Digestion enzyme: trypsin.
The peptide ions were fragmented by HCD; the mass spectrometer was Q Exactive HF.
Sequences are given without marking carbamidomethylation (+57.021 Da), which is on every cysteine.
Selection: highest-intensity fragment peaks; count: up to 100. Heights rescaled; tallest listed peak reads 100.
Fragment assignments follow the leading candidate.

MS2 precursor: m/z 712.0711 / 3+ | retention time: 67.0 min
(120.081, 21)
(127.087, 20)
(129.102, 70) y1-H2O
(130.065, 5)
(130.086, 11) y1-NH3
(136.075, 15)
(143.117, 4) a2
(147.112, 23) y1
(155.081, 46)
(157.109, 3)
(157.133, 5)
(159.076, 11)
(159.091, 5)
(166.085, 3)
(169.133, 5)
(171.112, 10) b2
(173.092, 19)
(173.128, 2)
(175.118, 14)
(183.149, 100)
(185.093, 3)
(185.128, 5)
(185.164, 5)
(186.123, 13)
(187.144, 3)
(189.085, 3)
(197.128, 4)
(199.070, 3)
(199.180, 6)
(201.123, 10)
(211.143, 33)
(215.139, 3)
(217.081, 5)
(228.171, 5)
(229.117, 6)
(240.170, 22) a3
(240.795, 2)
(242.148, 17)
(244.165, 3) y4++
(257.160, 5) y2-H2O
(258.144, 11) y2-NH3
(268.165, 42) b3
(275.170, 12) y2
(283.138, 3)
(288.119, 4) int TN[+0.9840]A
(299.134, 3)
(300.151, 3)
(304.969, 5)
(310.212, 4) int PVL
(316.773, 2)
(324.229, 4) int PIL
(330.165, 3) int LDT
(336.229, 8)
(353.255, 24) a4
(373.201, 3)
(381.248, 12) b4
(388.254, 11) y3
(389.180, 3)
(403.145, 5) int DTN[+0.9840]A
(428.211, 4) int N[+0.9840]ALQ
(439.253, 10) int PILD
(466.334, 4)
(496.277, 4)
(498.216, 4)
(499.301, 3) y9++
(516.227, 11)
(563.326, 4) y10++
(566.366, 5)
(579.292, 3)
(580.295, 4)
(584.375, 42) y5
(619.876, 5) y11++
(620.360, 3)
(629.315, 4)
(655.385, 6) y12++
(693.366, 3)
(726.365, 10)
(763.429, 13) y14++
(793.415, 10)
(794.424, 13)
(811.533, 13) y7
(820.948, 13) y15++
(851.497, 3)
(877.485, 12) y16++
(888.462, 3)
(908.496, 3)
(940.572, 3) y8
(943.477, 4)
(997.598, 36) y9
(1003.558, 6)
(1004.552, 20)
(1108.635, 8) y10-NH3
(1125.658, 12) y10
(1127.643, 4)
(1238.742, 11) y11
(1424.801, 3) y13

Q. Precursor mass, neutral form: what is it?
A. Neutral mass = 3 × (m/z − 1.00728) = 2133.191 Da.

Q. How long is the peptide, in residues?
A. 20 residues.

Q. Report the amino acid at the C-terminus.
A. Lysine, i.e. K.

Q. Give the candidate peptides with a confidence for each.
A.
1. IGPILDTN[+0.9840]ALQGEVKPVLQK (confidence 98%)

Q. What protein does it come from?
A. Serine/threonine-protein phosphatase 2A 65 kDa regulatory subunit A beta isoform (Ppp2r1b, Q7TNP2), residues 559 to 578.